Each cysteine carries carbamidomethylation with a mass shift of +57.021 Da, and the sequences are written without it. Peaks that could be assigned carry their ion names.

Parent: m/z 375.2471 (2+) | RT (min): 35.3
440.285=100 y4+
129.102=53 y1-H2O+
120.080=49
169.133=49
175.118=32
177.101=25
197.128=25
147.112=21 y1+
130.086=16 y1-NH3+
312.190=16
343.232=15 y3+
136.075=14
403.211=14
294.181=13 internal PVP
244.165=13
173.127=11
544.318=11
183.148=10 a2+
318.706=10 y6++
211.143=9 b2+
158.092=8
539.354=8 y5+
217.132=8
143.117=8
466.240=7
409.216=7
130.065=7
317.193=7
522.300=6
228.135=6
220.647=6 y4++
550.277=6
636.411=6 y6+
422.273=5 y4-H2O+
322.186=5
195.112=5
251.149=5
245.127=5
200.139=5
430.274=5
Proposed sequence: LPVPPVK
Estimated confidence: firm, 98%
Alternatives: nothing close
Modifications: none | Monoisotopic mass: 748.4847 Da | Precursor mass error: -6.7 ppm | Source protein: MKI67 FHA domain-interacting nucleolar phosphoprotein (Nifk, Q91VE6) | Location: 287-293 | Organism: Mus musculus

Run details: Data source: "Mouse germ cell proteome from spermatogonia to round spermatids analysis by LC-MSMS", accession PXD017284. In terms of species, the sample is from Mus musculus. Recorded for this sample: material: male germ cells; fraction: fraction 4. Protein digestion was performed with trypsin. Instrument = Q Exactive HF; fragmentation = HCD.